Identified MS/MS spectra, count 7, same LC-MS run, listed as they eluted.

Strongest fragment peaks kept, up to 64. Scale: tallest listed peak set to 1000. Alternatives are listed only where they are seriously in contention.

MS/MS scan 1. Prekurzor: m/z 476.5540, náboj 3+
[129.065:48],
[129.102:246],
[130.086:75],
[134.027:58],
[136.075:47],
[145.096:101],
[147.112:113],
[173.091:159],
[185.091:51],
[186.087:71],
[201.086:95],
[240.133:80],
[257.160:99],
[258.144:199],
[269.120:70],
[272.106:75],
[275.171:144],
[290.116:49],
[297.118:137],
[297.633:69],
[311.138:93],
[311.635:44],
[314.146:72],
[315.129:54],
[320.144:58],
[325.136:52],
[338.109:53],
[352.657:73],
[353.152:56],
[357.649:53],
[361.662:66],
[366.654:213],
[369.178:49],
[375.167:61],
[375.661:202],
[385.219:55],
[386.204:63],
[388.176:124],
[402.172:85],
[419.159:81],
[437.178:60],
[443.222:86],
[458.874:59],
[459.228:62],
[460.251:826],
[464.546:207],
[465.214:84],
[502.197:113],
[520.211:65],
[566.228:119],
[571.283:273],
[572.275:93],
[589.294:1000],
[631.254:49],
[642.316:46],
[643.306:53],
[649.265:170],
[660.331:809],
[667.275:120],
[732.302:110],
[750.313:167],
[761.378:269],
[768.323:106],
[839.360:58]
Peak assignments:
  147.112 y1
  275.171 y2
  460.251 y4
  589.294 y5
  660.331 y6
  761.378 y7
  290.116 b2
  419.159 b3
  566.228 b4
  667.275 b5
  768.323 b6
  839.360 b7
  129.102 y1-H2O
  130.086 y1-NH3
  257.160 y2-H2O
  258.144 y2-NH3
  385.219 y3-H2O
  386.204 y3-NH3
  443.222 y4-NH3
  571.283 y5-H2O
  642.316 y6-H2O
  643.306 y6-NH3
  272.106 b2-H2O
  649.265 b5-H2O
  325.136 b5-H2O^2
  750.313 b6-H2O
  375.661 b6-H2O^2
  134.027 a1
  145.096 internal-TA-CO
  173.091 internal-TA
  186.087 internal-GQ
  201.086 internal-AE
  297.118 internal-EGQ-H2O
  314.146 internal-GQQ
  315.129 internal-EGQ
Candidate: C[+58.0055]KEFTTAEGQQK
Confidence: fairly high

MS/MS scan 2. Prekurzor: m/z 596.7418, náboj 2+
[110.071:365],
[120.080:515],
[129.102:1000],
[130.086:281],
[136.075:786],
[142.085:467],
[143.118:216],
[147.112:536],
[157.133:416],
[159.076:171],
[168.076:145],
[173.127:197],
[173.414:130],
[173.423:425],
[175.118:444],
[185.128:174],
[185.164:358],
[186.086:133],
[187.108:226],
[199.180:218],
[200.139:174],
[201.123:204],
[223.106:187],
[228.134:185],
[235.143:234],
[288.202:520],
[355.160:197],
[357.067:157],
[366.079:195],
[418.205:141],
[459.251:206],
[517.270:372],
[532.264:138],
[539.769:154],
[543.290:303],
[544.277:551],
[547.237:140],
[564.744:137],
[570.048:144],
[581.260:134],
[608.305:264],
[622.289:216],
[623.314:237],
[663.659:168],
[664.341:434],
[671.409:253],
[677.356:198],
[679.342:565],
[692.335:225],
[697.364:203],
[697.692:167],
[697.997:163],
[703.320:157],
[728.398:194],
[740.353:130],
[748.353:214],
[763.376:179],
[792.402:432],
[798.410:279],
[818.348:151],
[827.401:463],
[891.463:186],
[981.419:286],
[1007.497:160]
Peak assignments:
  175.118 y1
  418.205 y3
  517.270 y4
  664.341 y5
  827.401 y6
  366.079 b3
  564.744 precursor-CH4SO^2
  120.080 imm(F)
  136.075 imm(Y)
Candidate: C[+58.0055]GM[+15.9949]YFVNER
Confidence: fairly high

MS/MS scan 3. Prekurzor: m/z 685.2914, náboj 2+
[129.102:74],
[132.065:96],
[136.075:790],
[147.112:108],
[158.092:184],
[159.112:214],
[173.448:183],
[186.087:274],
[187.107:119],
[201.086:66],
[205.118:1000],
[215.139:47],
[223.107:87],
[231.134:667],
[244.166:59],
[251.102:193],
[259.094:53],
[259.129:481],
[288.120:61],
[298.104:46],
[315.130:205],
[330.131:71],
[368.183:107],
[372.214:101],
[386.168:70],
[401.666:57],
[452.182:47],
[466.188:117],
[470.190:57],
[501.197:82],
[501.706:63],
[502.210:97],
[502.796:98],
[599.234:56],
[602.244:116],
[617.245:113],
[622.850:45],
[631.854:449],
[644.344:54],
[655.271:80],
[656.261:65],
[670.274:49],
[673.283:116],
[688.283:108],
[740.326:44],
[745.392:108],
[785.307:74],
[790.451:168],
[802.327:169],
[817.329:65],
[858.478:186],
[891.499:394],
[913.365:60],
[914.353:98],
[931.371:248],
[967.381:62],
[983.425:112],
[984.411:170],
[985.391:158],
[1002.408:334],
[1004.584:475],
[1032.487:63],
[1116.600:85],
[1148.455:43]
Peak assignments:
  205.118 y2
  368.183 y3
  984.411 y9
  186.087 b2
  315.130 b3
  386.168 b4
  501.197 b5
  602.244 b6
  673.283 b7
  802.327 b8
  931.371 b9
  1002.408 b10
  187.107 y2-H2O
  298.104 b3-NH3
  655.271 b7-H2O
  656.261 b7-NH3
  785.307 b8-NH3
  913.365 b9-H2O
  914.353 b9-NH3
  985.391 b10-NH3
  1148.455 b11-NH3
  158.092 a2
  201.086 internal-AE
  223.107 internal-YS-CO
  251.102 internal-YS
  259.094 internal-EE
  288.120 internal-ADT
  330.131 internal-AEE
  136.075 imm(Y)
Candidate: NAEADTAEEAYSV
Confidence: high

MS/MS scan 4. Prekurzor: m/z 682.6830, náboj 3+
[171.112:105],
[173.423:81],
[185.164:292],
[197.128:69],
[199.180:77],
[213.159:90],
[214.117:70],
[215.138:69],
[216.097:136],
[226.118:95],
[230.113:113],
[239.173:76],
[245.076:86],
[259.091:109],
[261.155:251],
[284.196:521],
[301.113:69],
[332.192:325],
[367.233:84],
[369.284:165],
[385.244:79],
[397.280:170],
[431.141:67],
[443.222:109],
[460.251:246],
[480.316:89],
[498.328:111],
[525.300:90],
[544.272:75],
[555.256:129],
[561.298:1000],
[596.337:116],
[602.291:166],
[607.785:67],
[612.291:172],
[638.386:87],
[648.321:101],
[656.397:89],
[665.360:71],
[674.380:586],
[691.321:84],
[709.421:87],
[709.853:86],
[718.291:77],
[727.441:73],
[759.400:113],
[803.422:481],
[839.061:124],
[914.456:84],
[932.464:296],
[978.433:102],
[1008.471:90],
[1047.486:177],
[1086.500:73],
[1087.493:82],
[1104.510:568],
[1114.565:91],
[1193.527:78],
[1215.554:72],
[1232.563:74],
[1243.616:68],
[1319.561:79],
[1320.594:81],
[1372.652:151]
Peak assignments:
  261.155 y2
  332.192 y3
  460.251 y4
  561.298 y5
  674.380 y6
  803.422 y7
  932.464 y8
  1047.486 y9
  1104.510 y10
  1232.563 y11
  171.112 b2
  284.196 b3
  397.280 b4
  498.328 b5
  656.397 b7
  727.441 b8
  1114.565 b12
  1243.616 b13
  1372.652 b14
  443.222 y4-NH3
  544.272 y5-NH3
  914.456 y8-H2O
  1086.500 y10-H2O
  1087.493 y10-NH3
  1215.554 y11-NH3
  607.785 y11-H2O^2
  480.316 b5-H2O
  638.386 b7-H2O
  709.421 b8-H2O
  369.284 a4
  197.128 internal-IT-H2O
  215.138 internal-IT
  216.097 internal-SQ
  230.113 internal-TQ
  245.076 internal-DE
  259.091 internal-EE
  301.113 internal-QGD
  385.244 internal-GIIT
  431.141 internal-GDEE
Candidate: IGIITGTASQGDEEITQANK
Confidence: high

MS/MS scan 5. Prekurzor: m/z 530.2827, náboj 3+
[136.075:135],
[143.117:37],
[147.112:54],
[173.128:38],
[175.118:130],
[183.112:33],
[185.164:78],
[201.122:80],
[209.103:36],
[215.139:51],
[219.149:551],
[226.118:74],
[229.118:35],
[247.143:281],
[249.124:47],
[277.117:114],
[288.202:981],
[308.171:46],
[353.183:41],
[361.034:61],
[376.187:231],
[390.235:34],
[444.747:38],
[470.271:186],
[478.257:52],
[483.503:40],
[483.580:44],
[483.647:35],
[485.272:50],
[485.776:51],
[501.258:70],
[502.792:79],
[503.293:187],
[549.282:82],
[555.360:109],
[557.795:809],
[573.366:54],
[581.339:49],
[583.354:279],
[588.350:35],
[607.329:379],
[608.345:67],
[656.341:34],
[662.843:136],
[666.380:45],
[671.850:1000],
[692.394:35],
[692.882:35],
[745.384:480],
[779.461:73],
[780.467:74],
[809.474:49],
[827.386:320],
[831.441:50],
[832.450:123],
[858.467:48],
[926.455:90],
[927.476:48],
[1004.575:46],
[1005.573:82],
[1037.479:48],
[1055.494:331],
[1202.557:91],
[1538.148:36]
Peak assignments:
  175.118 y1
  288.202 y2
  444.747 y7^2
  557.795 y9^2
  607.329 y10^2
  671.850 y11^2
  745.384 y12^2
  247.143 b2
  376.187 b3
  549.282 y9-NH3^2
  662.843 y11-H2O^2
  219.149 a2
  201.122 internal-EV-CO
  229.118 internal-EV
  249.124 internal-FE-CO
  277.117 internal-FE
Candidate: VFEVPESEIRDIR
Confidence: high
Probably mixed in: RIEAIPQIDKYLK [z=3] - y1 147.112, b4 470.271, b5 583.354, y5 666.380, y6 779.461, y8 1004.575

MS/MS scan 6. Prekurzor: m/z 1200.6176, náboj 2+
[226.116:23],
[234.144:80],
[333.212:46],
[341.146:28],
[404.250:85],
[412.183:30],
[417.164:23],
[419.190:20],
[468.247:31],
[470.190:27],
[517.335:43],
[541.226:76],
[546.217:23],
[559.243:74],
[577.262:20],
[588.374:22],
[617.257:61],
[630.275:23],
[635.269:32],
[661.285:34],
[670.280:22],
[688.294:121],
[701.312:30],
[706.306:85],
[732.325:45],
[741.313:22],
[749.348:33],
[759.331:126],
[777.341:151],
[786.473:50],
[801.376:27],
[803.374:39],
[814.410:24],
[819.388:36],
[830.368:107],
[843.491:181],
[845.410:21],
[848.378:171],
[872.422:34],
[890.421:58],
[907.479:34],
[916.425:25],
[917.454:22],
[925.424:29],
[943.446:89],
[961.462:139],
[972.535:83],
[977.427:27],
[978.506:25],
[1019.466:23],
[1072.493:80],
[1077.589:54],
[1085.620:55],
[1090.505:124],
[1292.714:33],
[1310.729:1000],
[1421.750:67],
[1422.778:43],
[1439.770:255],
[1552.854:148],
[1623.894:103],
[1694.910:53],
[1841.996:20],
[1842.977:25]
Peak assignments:
  234.144 y2
  333.212 y3
  404.250 y4
  517.335 y5
  588.374 y6
  786.473 y8
  843.491 y9
  972.535 y10
  1085.620 y11
  1310.729 y13
  1439.770 y14
  1552.854 y15
  1623.894 y16
  1841.996 y18
  559.243 b6
  706.306 b7
  777.341 b8
  848.378 b9
  961.462 b10
  1090.505 b11
  1292.714 y13-H2O
  1421.750 y14-H2O
  412.183 b5-H2O
  541.226 b6-H2O
  688.294 b7-H2O
  759.331 b8-H2O
  830.368 b9-H2O
  943.446 b10-H2O
  1072.493 b11-H2O
  749.348 a8
  226.116 internal-PQ
  417.164 internal-EGTE
  419.190 internal-EFAA
  468.247 internal-LEPQ
Candidate: AAEGTEFAALEPQLEGPTALAVSK
Confidence: high

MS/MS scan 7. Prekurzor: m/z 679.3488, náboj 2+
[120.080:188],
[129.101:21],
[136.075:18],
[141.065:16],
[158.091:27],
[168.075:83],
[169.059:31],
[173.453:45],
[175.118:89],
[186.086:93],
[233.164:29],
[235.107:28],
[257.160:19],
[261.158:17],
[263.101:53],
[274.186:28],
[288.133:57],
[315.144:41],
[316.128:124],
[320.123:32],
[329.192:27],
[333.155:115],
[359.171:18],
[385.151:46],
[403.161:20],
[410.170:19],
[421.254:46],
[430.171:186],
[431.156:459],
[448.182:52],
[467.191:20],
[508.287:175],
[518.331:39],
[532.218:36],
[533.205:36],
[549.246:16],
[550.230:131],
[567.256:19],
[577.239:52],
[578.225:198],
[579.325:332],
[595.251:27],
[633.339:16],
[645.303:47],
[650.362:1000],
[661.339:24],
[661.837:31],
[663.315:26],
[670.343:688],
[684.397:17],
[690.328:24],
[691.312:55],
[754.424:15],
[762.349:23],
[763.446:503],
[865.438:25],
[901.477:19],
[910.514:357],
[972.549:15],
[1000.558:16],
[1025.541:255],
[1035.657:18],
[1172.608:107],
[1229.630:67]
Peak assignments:
  175.118 y1
  274.186 y2
  421.254 y3
  508.287 y4
  579.325 y5
  650.362 y6
  763.446 y7
  910.514 y8
  1025.541 y9
  1172.608 y10
  1229.630 y11
  186.086 b2
  333.155 b3
  448.182 b4
  595.251 b5
  257.160 y2-NH3
  633.339 y6-NH3
  168.075 b2-H2O
  169.059 b2-NH3
  315.144 b3-H2O
  316.128 b3-NH3
  430.171 b4-H2O
  431.156 b4-NH3
  577.239 b5-H2O
  578.225 b5-NH3
  690.328 b6-H2O
  691.312 b6-NH3
  762.349 b7-NH3
  158.091 a2
  567.256 a5
  670.343 precursor-H2O^2
  233.164 internal-FI-CO
  235.107 internal-SF
  261.158 internal-FI
  263.101 internal-FD
  320.123 internal-GFD
  410.170 internal-FDF
  467.191 internal-GFDF
  120.080 imm(F)
Candidate: QGFDFIAASFVR
Confidence: high

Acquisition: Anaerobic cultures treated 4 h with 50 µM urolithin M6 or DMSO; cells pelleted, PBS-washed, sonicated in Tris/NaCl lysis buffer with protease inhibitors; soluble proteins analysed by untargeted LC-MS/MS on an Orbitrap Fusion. The sample: material: cell lysate; treatment: vehicle (DMSO); time: 4 h. For digestion, trypsin was used. The instrument was Orbitrap Fusion.